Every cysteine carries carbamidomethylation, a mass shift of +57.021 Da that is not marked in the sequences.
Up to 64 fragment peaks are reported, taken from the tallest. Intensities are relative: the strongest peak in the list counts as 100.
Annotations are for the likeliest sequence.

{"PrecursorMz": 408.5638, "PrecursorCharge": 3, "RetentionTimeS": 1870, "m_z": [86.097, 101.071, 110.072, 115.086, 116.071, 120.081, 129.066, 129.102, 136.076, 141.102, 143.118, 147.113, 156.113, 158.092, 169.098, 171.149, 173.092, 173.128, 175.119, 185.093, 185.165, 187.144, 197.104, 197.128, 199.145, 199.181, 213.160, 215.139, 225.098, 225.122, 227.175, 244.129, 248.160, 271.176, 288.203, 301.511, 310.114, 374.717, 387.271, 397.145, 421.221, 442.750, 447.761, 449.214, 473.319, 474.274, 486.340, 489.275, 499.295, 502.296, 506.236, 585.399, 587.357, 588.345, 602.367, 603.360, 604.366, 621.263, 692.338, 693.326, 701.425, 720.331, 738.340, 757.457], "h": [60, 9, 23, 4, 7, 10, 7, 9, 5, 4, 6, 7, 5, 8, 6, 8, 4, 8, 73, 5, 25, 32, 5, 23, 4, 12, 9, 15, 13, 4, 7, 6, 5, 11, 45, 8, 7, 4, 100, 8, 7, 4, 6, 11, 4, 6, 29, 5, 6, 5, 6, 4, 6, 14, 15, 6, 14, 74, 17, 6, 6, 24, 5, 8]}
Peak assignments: 86.097 = imm L/I; 110.072 = imm H; 158.092 = y1-NH3; 171.149 = int. VV-CO; 175.119 = y1; 185.165 = int. VI-CO; 197.104 = int. SH-CO; 199.145 = int. VV; 213.160 = int. VI; 215.139 = a2; 225.098 = int. SH; 225.122 = b2-H2O; 271.176 = y2-NH3; 288.203 = y2; 310.114 = int. HGD; 387.271 = y3; 397.145 = int. SHGD; 447.761 = y8++; 449.214 = b4-H2O; 486.340 = y4; 506.236 = b5-H2O; 621.263 = b6-H2O; 720.331 = b7-H2O; 738.340 = b7; 757.457 = y7
Shortlist: {"EISHGDVVVIR": 0.99}
Theoretical neutral mass: 1222.6670 Da; Mass error: +2.1 ppm; Explained intensity: 65%; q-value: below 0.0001; Observed mass: 1222.670 Da

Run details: The sample material stems from Streptomyces peucetius subsp. caesius. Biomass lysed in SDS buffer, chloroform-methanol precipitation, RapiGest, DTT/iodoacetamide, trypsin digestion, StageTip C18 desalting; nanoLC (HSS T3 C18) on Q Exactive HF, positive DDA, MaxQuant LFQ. Digestion: trypsin. Note that the data were acquired on Q Exactive HF with HCD fragmentation.